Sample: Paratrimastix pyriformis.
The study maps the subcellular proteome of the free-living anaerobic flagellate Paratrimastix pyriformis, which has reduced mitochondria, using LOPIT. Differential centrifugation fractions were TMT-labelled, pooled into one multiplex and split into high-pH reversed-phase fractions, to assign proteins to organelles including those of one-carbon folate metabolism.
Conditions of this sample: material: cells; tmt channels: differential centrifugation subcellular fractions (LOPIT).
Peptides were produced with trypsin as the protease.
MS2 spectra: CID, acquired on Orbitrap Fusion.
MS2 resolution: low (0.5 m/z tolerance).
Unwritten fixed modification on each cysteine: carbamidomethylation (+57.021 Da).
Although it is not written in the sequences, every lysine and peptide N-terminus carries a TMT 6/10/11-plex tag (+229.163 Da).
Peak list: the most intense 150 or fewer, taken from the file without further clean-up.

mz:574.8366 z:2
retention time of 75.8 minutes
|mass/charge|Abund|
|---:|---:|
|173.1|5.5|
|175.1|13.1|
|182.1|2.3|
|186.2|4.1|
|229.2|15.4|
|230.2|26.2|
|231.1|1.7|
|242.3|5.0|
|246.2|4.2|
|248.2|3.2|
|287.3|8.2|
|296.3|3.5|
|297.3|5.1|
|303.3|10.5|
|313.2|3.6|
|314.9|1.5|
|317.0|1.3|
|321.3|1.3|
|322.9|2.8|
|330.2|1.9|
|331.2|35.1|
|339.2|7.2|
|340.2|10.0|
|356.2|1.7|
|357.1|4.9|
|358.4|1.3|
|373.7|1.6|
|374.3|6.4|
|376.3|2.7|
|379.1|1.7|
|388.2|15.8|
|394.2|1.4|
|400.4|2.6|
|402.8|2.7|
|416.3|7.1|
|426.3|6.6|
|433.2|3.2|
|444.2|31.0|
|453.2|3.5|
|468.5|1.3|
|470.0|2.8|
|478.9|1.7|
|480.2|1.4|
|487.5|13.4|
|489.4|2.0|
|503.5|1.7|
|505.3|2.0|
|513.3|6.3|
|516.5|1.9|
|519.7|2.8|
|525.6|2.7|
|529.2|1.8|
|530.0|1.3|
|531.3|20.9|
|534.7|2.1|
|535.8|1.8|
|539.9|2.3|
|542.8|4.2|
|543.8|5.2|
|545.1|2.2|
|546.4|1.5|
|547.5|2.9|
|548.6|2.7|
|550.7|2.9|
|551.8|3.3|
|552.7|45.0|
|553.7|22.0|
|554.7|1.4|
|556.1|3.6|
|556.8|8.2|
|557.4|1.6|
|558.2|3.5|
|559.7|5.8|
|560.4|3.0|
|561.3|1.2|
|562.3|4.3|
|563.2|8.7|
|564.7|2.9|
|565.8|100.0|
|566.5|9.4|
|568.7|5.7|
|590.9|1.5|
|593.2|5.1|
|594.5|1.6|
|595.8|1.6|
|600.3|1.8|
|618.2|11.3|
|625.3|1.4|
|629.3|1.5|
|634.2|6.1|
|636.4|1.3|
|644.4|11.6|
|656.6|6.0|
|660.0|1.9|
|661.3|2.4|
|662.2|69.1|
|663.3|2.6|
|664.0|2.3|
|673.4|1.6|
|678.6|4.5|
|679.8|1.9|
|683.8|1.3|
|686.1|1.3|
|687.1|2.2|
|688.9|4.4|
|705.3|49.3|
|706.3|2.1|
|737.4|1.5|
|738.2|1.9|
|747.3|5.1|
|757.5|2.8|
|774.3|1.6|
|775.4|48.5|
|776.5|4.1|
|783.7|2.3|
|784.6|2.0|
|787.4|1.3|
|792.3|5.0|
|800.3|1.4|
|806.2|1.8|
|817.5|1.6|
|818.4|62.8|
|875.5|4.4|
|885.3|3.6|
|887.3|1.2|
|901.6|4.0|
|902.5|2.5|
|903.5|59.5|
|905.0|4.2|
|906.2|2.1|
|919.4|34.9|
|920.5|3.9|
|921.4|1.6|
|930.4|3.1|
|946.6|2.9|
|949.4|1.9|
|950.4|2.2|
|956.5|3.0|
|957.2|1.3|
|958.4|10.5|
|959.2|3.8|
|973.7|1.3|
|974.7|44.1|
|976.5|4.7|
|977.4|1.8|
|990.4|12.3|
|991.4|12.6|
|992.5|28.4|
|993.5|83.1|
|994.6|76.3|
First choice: TISMLQAR (99%)
Molecular formula: C46[13C]4H90N13[15N]O14S
Calculated mass: 1147.6586 Da
Backbone bonds with an ion: 7 of 7
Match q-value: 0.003
Source protein: Ribosome production factor 1 (PAPYR_6219, A0ABQ8UI52)
Protein positions: 757-764
Species: Paratrimastix pyriformis
Order not shown by the fragments: none
Peak annotations: 565.8 [prec-H2O++], 662.2 [b4], 818.4 [y7], 903.5 [b6], 705.3 [y6], 775.4 [b5], 974.7 [b7], 331.2 [b1], 444.2 [b2], 531.3 [b3], 229.2 [y2-NH3], 487.5 [y4], 175.1 [y1], 644.4 [b4-H2O], 618.2 [y5], 303.3 [a1], 416.3 [a2], 426.3 [b2-H2O], 374.3 [y3], 513.3 [b3-H2O], 246.2 [y2], 776.5 [b5 M+1], 956.5 [b7-H2O], 757.5 [b5-H2O], 663.3 [b4 M+1], 706.3 [y6 M+1]